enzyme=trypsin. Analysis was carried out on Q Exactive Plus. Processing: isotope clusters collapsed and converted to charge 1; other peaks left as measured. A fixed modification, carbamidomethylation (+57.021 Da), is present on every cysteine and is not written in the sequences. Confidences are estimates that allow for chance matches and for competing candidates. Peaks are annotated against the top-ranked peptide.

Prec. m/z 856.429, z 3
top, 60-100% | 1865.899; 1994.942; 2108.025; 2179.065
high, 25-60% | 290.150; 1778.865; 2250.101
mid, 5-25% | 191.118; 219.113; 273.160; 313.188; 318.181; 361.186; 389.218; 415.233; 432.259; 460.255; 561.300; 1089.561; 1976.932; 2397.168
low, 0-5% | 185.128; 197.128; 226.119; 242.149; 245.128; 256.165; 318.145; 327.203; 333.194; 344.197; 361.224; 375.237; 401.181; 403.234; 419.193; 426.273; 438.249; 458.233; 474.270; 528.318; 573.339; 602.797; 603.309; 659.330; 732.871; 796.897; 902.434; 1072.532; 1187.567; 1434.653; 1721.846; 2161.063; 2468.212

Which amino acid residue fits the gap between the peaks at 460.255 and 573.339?
The step is 113.084; leucine or isoleucine (L/I) has residue mass 113.084 and matches it.

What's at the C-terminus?
Arginine (R)

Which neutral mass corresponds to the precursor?
It is 2566.265 Da, since (m/z − 1.00728) × 3 gives that value.

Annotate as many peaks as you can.
432.259 -> y4; 561.300 -> y5; 1089.561 -> y10; 602.797 -> y11++; 732.871 -> y13++; 796.897 -> y14++; 1721.846 -> y15; 1778.865 -> y16; 1865.899 -> y17; 1994.942 -> y18; 2108.025 -> y19; 2179.065 -> y20; 2250.101 -> y21; 2397.168 -> y22; 2468.212 -> y23; 318.181 -> b3; 389.218 -> b4; 460.255 -> b5; 573.339 -> b6; 415.233 -> y4-NH3; 902.434 -> y8-NH3; 1072.532 -> y10-NH3; 1187.567 -> y11-NH3; 1976.932 -> y18-H2O; 2161.063 -> y20-H2O; 361.224 -> a4; 185.128 -> internal-AI; 191.118 -> internal-AF-CO; 219.113 -> internal-AF; 256.165 -> internal-AAI; 290.150 -> internal-AFA; 361.186 -> internal-AFAA; 403.234 -> internal-FAAI; 458.233 -> internal-VSRD

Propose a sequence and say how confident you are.
VAFAAIESGEQFLDAVSRDESIGR
Estimated confidence: firm, 99%